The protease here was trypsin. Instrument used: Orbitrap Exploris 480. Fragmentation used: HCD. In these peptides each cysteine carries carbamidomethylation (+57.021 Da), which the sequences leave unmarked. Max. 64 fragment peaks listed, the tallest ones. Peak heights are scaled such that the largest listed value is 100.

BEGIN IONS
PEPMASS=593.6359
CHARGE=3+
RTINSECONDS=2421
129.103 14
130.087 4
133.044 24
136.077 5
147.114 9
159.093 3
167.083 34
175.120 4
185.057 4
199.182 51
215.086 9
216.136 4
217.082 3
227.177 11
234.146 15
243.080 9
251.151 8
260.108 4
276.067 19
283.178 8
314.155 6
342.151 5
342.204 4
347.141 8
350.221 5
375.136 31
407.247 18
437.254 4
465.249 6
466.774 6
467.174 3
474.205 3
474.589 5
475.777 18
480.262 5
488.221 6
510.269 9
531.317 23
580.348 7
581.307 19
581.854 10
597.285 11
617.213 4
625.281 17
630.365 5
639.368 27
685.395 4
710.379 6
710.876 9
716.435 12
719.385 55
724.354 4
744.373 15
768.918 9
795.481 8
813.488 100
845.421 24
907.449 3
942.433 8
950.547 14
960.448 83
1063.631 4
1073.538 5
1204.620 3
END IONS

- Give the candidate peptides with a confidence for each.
  (pyro)-QMVCDVLHPGKPTVSK [99%]

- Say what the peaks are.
  813.488: y8
719.385: y13²⁺
375.136: internal VCD
639.368: y12²⁺
133.044: C(cam) immonium
531.317: y5
276.067: internal CD
475.777: y9²⁺
407.247: y8²⁺
234.146: y2
129.103: y1-H2O
950.547: y9
716.435: y7
581.854: y11²⁺
243.080: b2
147.114: y1
768.918: y14²⁺
215.086: a2
710.876: y13-NH3²⁺
283.178: internal PGK
795.481: y8-H2O
251.151: internal LH
580.348: internal PGKPTV
710.379: y13-H2O²⁺
465.249: internal DVLH
466.774: y9-H2O²⁺
488.221: internal CDVL
314.155: a3
350.221: internal VLH
342.151: b3
630.365: y12-H2O²⁺
260.108: internal VC
617.213: b5
130.087: y1-NH3
1063.631: y10
216.136: y2-H2O
474.205: internal VCDV

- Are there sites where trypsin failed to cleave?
  No, none.

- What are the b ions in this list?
  b2, b3 and b5.